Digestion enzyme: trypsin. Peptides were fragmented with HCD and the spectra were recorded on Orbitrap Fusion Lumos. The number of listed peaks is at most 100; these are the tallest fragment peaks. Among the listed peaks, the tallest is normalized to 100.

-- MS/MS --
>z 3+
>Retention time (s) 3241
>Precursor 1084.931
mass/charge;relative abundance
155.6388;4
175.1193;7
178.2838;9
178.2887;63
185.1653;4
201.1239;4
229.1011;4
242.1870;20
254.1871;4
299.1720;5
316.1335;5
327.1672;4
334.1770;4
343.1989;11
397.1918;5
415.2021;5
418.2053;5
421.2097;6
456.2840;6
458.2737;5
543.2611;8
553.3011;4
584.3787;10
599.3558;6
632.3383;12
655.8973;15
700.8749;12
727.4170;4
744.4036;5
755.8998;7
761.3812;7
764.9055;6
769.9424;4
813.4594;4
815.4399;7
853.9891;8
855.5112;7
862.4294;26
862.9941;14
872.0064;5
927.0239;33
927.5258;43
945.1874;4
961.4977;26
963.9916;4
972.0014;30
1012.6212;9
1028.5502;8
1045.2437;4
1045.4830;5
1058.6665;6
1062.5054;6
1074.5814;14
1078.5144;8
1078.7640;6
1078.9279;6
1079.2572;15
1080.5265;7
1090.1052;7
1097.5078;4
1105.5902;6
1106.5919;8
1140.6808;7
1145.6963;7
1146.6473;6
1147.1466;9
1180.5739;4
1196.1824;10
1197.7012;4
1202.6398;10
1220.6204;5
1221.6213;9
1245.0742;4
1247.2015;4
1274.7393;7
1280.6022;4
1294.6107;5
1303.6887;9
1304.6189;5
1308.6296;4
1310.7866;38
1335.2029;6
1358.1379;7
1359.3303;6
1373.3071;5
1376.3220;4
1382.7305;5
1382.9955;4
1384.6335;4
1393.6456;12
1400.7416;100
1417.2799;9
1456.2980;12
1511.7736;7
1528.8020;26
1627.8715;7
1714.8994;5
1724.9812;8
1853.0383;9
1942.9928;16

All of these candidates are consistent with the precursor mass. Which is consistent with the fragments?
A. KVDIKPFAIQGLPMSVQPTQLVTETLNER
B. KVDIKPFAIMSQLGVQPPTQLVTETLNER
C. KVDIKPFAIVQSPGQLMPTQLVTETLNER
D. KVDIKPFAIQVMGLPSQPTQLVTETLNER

The answer is KVDIKPFAIQGLPMSVQPTQLVTETLNER, option A. b and y ions matched in the spectrum: 37 for A, 21 for B, 22 for C and 26 for D.

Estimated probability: 99%
Marked peaks:
y12 1400.7416
b17^2 M+1 927.5258
b12 1310.7866
b17^2 927.0239
y17^2 972.0014
y13 1528.8020
y7 862.4294
y8 961.4977
int(IK) 242.1870
y17 1942.9928
precursor-NH3^3 1079.2572
b12^2 655.8973
b16^2 862.9941
y9 1074.5814
y5 632.3383
y12^2 700.8749
b3 343.1989
b5 584.3787
b22^2 1196.1824
y10 1202.6398
y11 1303.6887
b21^2 M+1 1147.1466
b17 1853.0383
b9 1012.6212
int(PMSVQ) 543.2611
b16 1724.9812
y18^2 1028.5502
b16-H2O^2 853.9891
y6 761.3812
y14 1627.8715
b20^2 1090.1052
y13-NH3 1511.7736
y1 175.1193
y13-H2O^2 755.8998
b10 1140.6808
b11^2 599.3558
y24^2 1335.2029
b4 456.2840
y13^2 764.9055
precursor-H2O^3 1078.9279
b21^2 1146.6473
y15 1714.8994
int(PMS) 316.1335
y12-H2O 1382.7305
y3 418.2053
int(PMSV) 415.2021
int(IQG) 299.1720
int(VT) 201.1239
b15^2 813.4594
int(PM) 229.1011
int(QPT) 327.1672
b11 1197.7012
b14^2 769.9424